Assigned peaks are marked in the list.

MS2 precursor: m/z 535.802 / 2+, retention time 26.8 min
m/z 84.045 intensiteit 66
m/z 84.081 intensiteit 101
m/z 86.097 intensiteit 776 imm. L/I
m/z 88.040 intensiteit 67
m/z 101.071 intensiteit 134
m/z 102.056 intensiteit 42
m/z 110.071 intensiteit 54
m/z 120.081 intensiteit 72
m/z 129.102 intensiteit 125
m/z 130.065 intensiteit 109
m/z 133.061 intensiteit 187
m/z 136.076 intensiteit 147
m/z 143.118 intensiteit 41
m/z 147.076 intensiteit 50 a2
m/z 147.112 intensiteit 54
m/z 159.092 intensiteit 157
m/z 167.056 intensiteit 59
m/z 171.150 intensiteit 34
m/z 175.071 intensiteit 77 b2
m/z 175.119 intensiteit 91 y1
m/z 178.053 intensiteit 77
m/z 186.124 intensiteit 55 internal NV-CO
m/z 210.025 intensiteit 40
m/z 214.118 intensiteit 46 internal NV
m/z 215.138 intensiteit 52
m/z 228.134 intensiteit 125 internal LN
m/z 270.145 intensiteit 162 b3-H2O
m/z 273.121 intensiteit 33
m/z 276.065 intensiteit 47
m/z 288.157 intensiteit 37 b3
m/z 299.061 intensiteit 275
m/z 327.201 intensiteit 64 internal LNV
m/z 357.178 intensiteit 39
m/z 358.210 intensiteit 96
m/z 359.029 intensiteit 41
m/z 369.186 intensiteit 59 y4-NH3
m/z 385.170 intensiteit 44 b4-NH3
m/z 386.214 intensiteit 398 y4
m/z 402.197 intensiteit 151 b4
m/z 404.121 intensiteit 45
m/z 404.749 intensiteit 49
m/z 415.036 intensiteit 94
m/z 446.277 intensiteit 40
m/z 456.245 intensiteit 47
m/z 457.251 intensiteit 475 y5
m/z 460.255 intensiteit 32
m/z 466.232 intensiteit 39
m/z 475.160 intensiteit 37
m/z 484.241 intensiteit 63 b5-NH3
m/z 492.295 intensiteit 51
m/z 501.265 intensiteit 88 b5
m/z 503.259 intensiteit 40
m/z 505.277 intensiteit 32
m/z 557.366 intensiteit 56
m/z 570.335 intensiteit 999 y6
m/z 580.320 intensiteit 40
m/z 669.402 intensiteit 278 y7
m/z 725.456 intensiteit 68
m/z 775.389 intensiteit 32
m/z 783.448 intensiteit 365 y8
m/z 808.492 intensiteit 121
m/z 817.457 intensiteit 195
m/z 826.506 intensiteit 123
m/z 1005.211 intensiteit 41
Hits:
1. SSLNVLAPGGR (prob. 0.99)
Modified residues: none
Elemental formula: C45H79N15O15
Monoisotopic mass: 1069.5880 Da
Bonds covered: 7 of 10
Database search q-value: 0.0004
Measured neutral mass: 1069.589 Da

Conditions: The proteins underwent trypsin digestion. The instrument was Q Exactive Plus.